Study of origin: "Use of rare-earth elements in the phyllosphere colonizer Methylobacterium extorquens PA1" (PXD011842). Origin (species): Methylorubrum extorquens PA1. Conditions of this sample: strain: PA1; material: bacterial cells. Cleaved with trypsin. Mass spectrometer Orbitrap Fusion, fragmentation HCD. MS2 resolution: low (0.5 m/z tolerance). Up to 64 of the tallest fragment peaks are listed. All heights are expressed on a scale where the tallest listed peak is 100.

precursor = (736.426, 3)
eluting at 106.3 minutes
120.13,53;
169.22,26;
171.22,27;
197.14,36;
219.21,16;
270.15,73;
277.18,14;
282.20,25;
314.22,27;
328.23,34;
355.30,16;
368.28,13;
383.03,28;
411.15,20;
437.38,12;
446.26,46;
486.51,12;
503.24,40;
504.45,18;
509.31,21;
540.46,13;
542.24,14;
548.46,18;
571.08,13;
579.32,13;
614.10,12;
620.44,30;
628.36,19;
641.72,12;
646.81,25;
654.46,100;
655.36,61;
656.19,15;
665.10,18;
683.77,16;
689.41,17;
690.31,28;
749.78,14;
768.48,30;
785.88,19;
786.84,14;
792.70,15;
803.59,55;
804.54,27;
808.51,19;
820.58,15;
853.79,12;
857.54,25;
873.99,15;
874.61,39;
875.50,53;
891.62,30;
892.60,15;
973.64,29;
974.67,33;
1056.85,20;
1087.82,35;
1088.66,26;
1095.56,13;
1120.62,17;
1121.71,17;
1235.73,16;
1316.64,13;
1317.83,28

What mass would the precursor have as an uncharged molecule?
Evaluating 3 × (m/z − 1.00728) gives 2206.256 Da.

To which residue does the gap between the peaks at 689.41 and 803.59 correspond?
Here the gap is 114.18, a match for asparagine (N) with its residue mass of 114.04.

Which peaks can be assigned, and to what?
mz,ion
446.26,y3
503.24,y4
689.41,y6
803.59,y7
874.61,y8
973.64,y9
1120.62,y10
1316.64,y12
171.22,b2
270.15,b3
579.32,b6
820.58,b9
891.62,b10
1087.82,b12
974.67,b20²⁺
857.54,y8-NH3
355.30,a4
120.13,immonium F
804.54,y7 13C
892.60,b10 13C
1088.66,b12 13C

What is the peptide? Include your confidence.
IGVIPVIGAAPVFVANGEGWLK
Assignment confidence: 99%

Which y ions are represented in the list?
y3, y4, y6, y7, y8, y9, y10 and y12.

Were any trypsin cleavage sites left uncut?
No site was missed.